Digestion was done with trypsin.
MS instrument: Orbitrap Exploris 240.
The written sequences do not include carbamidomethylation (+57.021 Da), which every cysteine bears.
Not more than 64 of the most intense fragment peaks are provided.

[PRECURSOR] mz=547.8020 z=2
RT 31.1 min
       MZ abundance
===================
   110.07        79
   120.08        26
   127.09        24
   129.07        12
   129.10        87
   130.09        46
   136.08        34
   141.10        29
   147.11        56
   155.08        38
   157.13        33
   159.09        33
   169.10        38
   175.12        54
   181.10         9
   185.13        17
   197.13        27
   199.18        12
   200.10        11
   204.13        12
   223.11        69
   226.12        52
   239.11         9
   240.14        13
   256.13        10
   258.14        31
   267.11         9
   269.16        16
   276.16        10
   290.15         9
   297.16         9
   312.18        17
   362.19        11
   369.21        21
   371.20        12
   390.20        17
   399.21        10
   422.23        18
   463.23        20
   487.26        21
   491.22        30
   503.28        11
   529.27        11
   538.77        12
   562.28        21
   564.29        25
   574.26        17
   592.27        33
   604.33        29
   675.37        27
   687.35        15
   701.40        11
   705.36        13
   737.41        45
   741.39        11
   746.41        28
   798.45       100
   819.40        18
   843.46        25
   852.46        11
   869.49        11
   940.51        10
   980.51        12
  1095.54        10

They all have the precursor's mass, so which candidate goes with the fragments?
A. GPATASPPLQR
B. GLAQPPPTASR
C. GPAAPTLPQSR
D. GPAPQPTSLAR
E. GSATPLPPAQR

C, peptide GPAAPTLPQSR. b and y ions matched in the spectrum: 5 for A, 1 for B, 9 for C, 5 for D and 1 for E.

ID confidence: confident, 99%
Assignments: 798.45: y7, 175.12: y1, 226.12: b3, 155.08: b2, 127.09: a2, 487.26: y4, 269.16: a4, 240.14: internal-PAA, 852.46: y8-NH3, 869.49: y8, 701.40: y6, 940.51: y9, 297.16: b4